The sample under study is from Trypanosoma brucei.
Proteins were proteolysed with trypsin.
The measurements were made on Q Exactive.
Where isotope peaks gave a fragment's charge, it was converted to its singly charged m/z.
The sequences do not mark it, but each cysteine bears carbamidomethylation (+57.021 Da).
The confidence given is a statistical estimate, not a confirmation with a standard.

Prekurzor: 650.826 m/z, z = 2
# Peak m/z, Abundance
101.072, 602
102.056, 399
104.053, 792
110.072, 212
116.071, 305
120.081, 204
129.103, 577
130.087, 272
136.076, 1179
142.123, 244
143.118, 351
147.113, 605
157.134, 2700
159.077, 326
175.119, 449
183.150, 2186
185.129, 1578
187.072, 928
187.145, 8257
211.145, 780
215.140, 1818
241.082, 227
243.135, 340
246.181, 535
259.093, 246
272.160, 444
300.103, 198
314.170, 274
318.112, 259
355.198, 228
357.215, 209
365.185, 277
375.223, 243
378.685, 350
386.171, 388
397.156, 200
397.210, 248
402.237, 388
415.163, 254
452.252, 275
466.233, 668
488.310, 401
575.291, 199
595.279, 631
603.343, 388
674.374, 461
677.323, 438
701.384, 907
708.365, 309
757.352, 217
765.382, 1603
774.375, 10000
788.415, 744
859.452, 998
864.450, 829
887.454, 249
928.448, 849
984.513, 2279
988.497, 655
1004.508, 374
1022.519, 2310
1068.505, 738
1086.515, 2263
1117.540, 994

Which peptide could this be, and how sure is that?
{"TIGTYGLETM[Oxidation]AK": "99%"}

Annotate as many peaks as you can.
- a(2), 187.145
- y(10)-CH4SO, 1022.519
- y(10), 1086.515
- b(2), 215.140
- y(7), 765.382
- imm. Y, 136.076
- y(7)-CH4SO, 701.384
- y(8), 928.448
- y(8)-CH4SO, 864.450
- imm. M, 104.053
- y(10)-H2O, 1068.505
- y(4), 466.233
- y(5), 595.279
- y(1), 147.113
- y(1)-H2O, 129.103
- b(3), 272.160
- imm. E, 102.056
- y(4)-CH4SO, 402.237
- y(6), 708.365
- y(3), 365.185
- y(1)-NH3, 130.087
- b(4)-H2O, 355.198

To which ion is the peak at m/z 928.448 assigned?
The ion at m/z 928.448 is y(8), corresponding to the last 8 residues (YGLETMAK), charge 1+.

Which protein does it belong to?
Ubiquitin-like 1-activating enzyme E1A (Tb09.211.3610, Q38DE8), residues 75 to 86.

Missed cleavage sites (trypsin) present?
None.